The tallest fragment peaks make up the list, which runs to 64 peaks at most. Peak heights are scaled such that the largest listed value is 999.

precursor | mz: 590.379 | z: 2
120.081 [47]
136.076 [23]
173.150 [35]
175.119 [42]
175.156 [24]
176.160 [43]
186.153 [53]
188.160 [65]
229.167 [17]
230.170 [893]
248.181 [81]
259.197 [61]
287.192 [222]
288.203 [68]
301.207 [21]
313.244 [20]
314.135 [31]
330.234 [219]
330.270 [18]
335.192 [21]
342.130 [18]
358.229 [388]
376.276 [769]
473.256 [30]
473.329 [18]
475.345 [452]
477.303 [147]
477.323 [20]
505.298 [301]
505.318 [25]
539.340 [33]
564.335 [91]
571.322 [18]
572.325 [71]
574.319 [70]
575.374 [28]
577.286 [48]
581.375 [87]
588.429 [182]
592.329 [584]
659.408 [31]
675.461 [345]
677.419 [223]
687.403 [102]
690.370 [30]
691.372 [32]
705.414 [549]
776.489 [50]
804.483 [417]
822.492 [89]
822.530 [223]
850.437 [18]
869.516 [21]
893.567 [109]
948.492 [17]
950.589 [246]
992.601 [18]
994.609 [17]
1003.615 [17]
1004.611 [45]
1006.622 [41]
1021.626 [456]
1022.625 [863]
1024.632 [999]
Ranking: {"[+229.1629]-GAFSIVK[+229.1629]": "99%"}
Elemental formula: C50[13C]8H96N10[15N]2O13; Observed mass: 1178.743 Da
Labelled peaks: y(1) 376.276; y(2) 475.345; y(3) 588.429; y(4) 675.461; y(5) 822.530; y(6) 893.567; b(1) 287.192; b(2) 358.229; b(3) 505.298; b(4) 592.329; b(5) 705.414; b(6) 804.483; b(4)-H2O 574.319; b(5)-H2O 687.403; a(1) 259.197; a(2) 330.234; a(3) 477.303; a(4) 564.335; a(5) 677.419; a(6) 776.489; precursor-H2O^2 581.375; Imm-F 120.081; cleaved tag 230.170

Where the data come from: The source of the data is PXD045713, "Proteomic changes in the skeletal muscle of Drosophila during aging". The analysed material came from Drosophila melanogaster. Recorded for this sample: run type: fraction series; strain: w1118; material: thorax (skeletal muscle), male; mixed conditions: age 1 week and 8 weeks; fraction: 11. Protease for the digest: trypsin. The instrument was Orbitrap Fusion, and the fragmentation method was HCD.